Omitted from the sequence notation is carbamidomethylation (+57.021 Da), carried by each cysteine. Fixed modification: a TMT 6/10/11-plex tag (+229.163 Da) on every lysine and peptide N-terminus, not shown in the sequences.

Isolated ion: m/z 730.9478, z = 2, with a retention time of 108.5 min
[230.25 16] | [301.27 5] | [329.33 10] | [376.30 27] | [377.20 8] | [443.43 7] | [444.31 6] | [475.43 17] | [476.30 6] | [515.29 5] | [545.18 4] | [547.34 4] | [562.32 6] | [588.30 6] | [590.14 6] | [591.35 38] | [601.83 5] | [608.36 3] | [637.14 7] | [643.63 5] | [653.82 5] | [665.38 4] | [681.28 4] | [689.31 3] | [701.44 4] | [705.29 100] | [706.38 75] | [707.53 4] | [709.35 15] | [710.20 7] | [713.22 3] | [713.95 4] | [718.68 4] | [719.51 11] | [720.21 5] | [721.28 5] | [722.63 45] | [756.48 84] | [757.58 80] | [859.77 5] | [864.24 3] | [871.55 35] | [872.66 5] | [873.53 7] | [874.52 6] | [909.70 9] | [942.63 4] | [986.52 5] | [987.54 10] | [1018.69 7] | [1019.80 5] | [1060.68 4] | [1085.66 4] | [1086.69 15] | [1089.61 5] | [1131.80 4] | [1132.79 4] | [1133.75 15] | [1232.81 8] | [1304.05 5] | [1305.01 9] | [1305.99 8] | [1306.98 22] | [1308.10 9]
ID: VNFDPAIVK - confident, 99%
Formula: C63[13C]8H115N13[15N]2O17
Cleavages seen: 7 of 8
From protein: Dynein heavy chain 8 (PAPYR_5947, A0ABQ8ULL9)
Protein positions: 209-217
Protein's organism: Paratrimastix pyriformis
Precursor neutral mass: 1459.881 Da
Order not fixed by the main ion series: P5-A6
Annotated peaks: a1 at 301.27, b1 at 329.33, y1 at 376.30, y1 isotope at 377.20, b2 at 443.43, y2 at 475.43, y2 isotope at 476.30, a3 at 562.32, b4 at 705.29, y5 at 756.48, y6 at 871.55, y6 isotope at 872.66, b6 at 873.53, b7 at 986.52, y7 at 1018.69, y7 isotope at 1019.80, b8 at 1085.66, y8 at 1132.79

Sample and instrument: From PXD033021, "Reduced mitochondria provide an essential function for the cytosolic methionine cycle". This one is from Paratrimastix pyriformis. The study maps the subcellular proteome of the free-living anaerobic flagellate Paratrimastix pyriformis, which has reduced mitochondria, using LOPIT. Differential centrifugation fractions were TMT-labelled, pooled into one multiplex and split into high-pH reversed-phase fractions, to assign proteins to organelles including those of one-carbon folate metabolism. Experimental condition: material: cells; tmt channels: differential centrifugation subcellular fractions (LOPIT). Proteolysis was carried out with trypsin. Data were collected with CID fragmentation on Orbitrap Fusion. The fragment scans are low resolution (about ±0.5 m/z).